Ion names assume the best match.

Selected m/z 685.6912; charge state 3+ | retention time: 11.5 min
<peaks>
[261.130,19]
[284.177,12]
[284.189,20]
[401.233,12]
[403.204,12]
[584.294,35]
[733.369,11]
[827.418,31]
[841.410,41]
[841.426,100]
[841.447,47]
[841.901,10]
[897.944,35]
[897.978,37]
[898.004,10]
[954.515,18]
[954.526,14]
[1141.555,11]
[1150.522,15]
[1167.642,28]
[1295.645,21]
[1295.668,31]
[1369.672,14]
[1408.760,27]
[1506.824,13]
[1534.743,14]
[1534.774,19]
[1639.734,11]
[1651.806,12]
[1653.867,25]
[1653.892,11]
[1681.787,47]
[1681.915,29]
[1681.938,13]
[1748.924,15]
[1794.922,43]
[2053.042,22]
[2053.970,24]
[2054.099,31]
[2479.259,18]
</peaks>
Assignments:
ion	m/z
b10^2	584.29
b11 +Q	1295.65
b12 +I	1408.76
b13^2 +G	733.37
b15 +SE	1681.79
b15^2	841.41
b16 +I	1794.92
b16^2	897.94
b17^2 +I	954.52
b10-17	1150.52
b14-18	1534.77
b15^2+i	841.90
Top hit: RSHRIATETDQIGSEIIE [90%]
PTMs: none
Elemental formula: C85H143N27O32
Precursor mass error: +6.1 ppm
Cleavages seen: 7 of 17
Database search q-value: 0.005
Source protein: Vesicle transport through interaction with t-SNAREs homolog 1B (VTI1B, Q9UEU0)
Precursor neutral mass: 2054.052 Da
Order not fixed by the main ion series: R1-D10, S14-E15

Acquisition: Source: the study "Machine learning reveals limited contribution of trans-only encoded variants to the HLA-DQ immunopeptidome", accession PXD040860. The sample material stems from Homo sapiens. These peptides were analyzed without prior protease digestion. The spectra were recorded on TripleTOF 5600.